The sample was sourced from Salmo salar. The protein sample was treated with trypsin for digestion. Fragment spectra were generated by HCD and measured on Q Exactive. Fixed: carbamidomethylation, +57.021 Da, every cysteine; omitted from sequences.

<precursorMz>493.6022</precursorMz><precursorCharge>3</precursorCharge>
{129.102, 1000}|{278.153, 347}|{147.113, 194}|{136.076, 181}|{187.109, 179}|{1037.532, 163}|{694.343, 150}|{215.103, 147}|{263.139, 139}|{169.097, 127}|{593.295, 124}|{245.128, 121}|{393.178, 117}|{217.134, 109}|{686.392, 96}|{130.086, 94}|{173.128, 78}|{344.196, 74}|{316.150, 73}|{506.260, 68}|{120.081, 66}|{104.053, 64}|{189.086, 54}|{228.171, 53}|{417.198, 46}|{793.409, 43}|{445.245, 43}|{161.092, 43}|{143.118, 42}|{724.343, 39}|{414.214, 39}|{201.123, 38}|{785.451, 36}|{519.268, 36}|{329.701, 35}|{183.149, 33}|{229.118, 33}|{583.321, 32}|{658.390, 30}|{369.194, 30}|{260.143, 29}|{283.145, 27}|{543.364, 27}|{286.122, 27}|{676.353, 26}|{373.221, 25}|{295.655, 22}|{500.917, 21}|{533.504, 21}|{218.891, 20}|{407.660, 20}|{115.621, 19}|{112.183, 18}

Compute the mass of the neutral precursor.
It is 1477.785 Da, since (m/z − 1.00728) × 3 gives that value.

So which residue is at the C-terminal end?
K, lysine.

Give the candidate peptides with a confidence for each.
1. VDVKPFVTSIDMK 0.99

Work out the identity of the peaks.
104.053 (imm. M) | 120.081 (imm. F) | 129.102 (y_1-H2O+) | 130.086 (y_1-NH3+) | 147.113 (y_1+) | 161.092 (internal-TS-CO) | 173.128 (internal-VT-CO) | 187.109 (a_2+) | 189.086 (internal-TS) | 201.123 (internal-VT) | 215.103 (b_2+) | 217.134 (internal-PF-CO) | 228.171 (internal-VK) | 229.118 (internal-ID) | 245.128 (internal-PF) | 260.143 (y_2-H2O+) | 278.153 (y_2+) | 316.150 (internal-SID) | 344.196 (internal-PFV) | 373.221 (internal-KPF) | 393.178 (y_3+) | 417.198 (internal-TSID) | 445.245 (internal-PFVT) | 506.260 (y_4+) | 519.268 (y_9++) | 583.321 (y_10++) | 593.295 (y_5+) | 658.390 (a_6+) | 686.392 (b_6+) | 694.343 (y_6+) | 785.451 (b_7+) | 793.409 (y_7+) | 1037.532 (y_9+)